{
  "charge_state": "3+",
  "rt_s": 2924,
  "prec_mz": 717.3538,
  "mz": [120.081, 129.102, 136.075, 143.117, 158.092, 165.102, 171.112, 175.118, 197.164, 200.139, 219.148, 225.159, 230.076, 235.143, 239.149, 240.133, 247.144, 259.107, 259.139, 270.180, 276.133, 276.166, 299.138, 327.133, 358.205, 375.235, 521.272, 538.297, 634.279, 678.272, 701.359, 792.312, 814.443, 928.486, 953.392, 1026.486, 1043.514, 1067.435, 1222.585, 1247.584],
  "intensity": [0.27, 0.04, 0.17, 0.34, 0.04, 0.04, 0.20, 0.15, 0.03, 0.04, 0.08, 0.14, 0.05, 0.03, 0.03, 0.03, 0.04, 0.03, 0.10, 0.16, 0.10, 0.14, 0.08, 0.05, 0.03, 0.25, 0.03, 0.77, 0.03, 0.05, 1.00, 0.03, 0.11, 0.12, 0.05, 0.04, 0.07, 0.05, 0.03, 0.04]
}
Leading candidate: GLVFQKDDGFDNLYYVTR (confidence 99%)
Modified residues: none | Molecular formula: C99H144N24O30 | Monoisotopic mass: 2149.0480 Da | Precursor error: -3.9 ppm | Matched intensity: 86% | Bonds covered: 10 of 17 | Source protein: CST complex subunit STN1 (STN1, Q9H668) | Location: 278-295 | Protein's organism: Homo sapiens | Order not shown by the fragments: G1-L2, F4-F10
Peak annotations: 120.081 imm F; 136.075 imm Y; 143.117 a2; 158.092 y1-NH3; 171.112 b2; 175.118 y1; 219.148 internal-VF-CO; 230.076 internal-DN; 247.144 internal-VF; 259.139 y2-NH3; 270.180 b3; 276.133 internal-FQ; 276.166 y2; 299.138 internal-YY-CO; 327.133 internal-YY; 358.205 y3-NH3; 375.235 y3; 521.272 y4-NH3; 538.297 y4; 701.359 y5; 814.443 y6; 928.486 y7; 1026.486 y8-NH3; 1043.514 y8

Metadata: The sample material stems from Homo sapiens. Peptides were produced with trypsin as the protease. Fragment ions were generated by HCD.